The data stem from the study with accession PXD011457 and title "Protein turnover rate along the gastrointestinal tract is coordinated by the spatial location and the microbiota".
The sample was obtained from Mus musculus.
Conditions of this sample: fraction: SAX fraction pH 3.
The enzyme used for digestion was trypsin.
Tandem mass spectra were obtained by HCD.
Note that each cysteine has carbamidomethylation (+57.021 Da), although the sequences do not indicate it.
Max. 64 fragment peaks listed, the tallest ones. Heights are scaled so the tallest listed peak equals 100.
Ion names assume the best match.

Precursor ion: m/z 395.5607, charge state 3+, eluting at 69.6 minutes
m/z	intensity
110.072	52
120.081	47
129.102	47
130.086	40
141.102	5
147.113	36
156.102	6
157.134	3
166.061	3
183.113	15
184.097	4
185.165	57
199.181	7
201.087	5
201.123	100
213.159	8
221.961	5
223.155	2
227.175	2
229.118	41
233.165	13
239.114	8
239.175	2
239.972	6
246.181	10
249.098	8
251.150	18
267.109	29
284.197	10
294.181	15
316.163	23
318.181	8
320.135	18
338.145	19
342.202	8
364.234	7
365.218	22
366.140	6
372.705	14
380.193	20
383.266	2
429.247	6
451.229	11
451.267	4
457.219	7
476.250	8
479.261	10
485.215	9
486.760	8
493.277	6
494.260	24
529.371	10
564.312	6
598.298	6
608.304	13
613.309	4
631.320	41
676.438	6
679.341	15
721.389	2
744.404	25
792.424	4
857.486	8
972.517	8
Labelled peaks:
110.072 imm H
120.081 imm F
129.102 y1-H2O
130.086 y1-NH3
147.113 y1
183.113 y3^2+
185.165 a2
199.181 int(LL-CO)
201.087 int(EA)
201.123 int(LD-CO)
213.159 b2
223.155 int(LH-CO)
227.175 int(LL)
229.118 int(LD)
239.114 int(HE-CO)
249.098 int(HE-H2O)
251.150 int(LH)
267.109 int(HE)
294.181 y2
316.163 y5^2+
320.135 int(HEA-H2O)
338.145 int(HEA)
342.202 int(LDL)
364.234 int(LLH)
365.218 y3
372.705 y6^2+
380.193 int(LHE)
429.247 y7^2+
451.229 int(LHEA)
476.250 y4-H2O
479.261 int(DLLH)
485.215 int(HEAF)
486.760 y8^2+
493.277 int(LLHE)
494.260 y4
613.309 y5-H2O
631.320 y5
744.404 y6
857.486 y7
972.517 y8
Top hit: VLDLLHEAFK, probability 0.99
PTMs: none; Formula: C56H89N13O15; Theoretical neutral mass: 1183.6601 Da; Share of listed intensity explained: 84%; Bonds covered: 8 of 9; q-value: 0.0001; Protein: E3 ubiquitin-protein ligase DTX3L (Dtx3l, Q3UIR3); Position in protein: 681-690